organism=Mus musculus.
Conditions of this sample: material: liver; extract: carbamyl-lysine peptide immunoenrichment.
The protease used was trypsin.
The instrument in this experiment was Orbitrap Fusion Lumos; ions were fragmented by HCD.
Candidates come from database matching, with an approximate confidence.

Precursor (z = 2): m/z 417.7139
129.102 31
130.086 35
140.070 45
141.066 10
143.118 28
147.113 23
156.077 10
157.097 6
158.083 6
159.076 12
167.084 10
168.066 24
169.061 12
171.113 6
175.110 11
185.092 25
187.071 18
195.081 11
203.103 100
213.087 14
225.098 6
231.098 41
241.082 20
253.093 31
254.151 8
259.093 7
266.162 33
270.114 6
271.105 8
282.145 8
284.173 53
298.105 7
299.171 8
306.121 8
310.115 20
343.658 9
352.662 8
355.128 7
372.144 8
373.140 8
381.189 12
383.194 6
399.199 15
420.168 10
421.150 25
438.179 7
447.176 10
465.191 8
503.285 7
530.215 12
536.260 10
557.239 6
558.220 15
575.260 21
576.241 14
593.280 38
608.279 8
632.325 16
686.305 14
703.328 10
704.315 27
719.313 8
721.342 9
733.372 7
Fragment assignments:
* 147.113 = y1
* 503.285 = y4
* 632.325 = y5
* 733.372 = y6
* 203.103 = b2
* 129.102 = y1-H2O
* 130.086 = y1-NH3
* 185.092 = b2-H2O
* 175.110 = a2
Suggested sequence: TTEENIK [0.65]; alternatively TTEQDLK [0.30]
Neutral mass: 833.413 Da